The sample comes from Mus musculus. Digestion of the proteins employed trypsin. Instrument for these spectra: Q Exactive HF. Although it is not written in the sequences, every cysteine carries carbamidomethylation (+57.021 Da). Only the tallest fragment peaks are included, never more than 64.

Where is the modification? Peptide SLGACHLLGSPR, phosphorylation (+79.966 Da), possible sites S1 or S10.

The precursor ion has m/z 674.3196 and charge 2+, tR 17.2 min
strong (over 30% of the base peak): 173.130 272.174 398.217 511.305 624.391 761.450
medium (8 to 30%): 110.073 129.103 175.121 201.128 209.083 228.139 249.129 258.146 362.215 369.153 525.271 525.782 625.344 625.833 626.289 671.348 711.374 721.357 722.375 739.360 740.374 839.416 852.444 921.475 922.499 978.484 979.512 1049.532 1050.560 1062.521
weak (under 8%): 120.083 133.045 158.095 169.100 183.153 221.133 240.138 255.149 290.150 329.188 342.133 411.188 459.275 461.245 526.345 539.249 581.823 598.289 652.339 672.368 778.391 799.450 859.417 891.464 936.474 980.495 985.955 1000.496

Placement on S10 fits b2+ at 201.128, b3+ at 258.146 and b7+ at 739.360; placement on S1 does not. Localized to S10: SLGACHLLGS[+79.9663]PR.

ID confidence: 0.99
Identified fragments:
- y1+, 175.121
- y2+, 272.174
- y7+, 859.417
- b2+, 201.128
- b3+, 258.146
- b7+, 739.360
- b8+, 852.444
- y1-NH3+, 158.095
- y2-NH3+, 255.149
- y4-H3PO4+, 398.217
- y5-H3PO4+, 511.305
- y6-H3PO4+, 624.391
- y7-H3PO4+, 761.450
- y8-H3PO4+, 921.475
- y8-H3PO4++, 461.245
- y10-H3PO4+, 1049.532
- y10-H3PO4++, 525.271
- b3-H2O+, 240.138
- b7-H2O+, 721.357
- b9-H2O+, 891.464
- b10-H3PO4+, 978.484
- a2+, 173.130
- imm H, 110.073
- imm C(cam), 133.045